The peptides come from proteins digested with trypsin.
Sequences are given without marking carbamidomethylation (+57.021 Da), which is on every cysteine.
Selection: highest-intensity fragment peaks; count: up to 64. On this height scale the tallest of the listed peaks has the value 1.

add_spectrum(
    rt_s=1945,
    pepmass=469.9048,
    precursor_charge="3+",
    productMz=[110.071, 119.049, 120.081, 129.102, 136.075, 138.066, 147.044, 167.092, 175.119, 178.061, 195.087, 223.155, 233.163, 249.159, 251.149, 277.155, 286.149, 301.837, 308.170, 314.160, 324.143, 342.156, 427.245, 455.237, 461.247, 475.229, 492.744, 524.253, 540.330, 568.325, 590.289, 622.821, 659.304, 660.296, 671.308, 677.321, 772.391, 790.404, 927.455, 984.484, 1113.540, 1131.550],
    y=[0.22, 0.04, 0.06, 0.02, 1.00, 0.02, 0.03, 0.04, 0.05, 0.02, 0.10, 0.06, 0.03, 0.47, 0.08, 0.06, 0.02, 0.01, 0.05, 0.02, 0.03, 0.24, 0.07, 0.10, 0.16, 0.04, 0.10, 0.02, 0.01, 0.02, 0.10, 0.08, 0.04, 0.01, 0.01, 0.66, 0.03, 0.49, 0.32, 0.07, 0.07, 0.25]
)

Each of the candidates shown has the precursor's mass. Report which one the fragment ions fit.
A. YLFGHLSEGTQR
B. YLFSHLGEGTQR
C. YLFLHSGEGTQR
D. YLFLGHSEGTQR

Answer: A
Matching b and y ions: 11 for A, 8 for B, 8 for C and 9 for D.

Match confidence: very strong, 99%
What each peak is:
110.07 → imm H
120.08 → imm F
136.08 → imm Y
167.09 → int(GH-CO)
175.12 → y1
195.09 → int(GH)
223.16 → int(HL-CO)
249.16 → a2
251.15 → int(HL)
277.16 → b2
286.15 → y2-NH3
308.17 → int(GHL)
342.16 → int(FGH)
455.24 → int(LFGH)
461.25 → y4
492.74 → y9++
590.29 → y5
622.82 → y11++
659.30 → y6-H2O
660.30 → y6-NH3
677.32 → y6
772.39 → y7-H2O
790.40 → y7
927.46 → y8
984.48 → y9
1113.54 → y10-H2O
1131.55 → y10